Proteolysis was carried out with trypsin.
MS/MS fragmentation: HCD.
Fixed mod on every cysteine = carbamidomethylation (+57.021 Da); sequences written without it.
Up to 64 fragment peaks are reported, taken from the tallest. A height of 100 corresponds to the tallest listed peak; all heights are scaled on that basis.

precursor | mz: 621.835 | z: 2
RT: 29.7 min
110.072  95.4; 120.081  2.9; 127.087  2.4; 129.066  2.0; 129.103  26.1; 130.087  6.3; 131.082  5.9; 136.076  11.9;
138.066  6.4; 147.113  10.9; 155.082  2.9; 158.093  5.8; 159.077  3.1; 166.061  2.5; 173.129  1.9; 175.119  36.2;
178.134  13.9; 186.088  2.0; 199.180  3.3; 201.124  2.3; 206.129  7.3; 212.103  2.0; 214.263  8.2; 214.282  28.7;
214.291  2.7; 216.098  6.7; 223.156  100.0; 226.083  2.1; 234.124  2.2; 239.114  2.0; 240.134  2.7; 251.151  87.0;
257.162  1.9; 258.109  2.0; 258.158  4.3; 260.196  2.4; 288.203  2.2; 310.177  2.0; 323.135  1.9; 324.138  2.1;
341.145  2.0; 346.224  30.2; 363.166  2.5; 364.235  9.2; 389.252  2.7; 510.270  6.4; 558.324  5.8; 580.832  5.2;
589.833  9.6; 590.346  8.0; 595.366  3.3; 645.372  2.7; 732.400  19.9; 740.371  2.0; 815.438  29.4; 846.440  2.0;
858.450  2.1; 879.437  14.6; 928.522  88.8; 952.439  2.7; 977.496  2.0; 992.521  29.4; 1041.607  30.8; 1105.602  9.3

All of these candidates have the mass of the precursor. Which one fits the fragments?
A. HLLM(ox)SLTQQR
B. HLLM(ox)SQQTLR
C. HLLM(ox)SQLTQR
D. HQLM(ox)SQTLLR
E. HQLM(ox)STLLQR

Answer: B, HLLM(ox)SQQTLR. Matched b and y ions: 8 for A, 10 for B, 8 for C, 3 for D and 2 for E.

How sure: 0.99
Annotated peaks:
110.07  immonium H
158.09  y1-NH3
175.12  y1
216.10  int. SQ
223.16  a2
251.15  b2
288.20  y2
346.22  b3-H2O
364.24  b3
389.25  y3
589.83  parent-CH4SO²⁺
645.37  y5
732.40  y6
815.44  y7-CH4SO
879.44  y7
928.52  y8-CH4SO
992.52  y8
1041.61  y9-CH4SO
1105.60  y9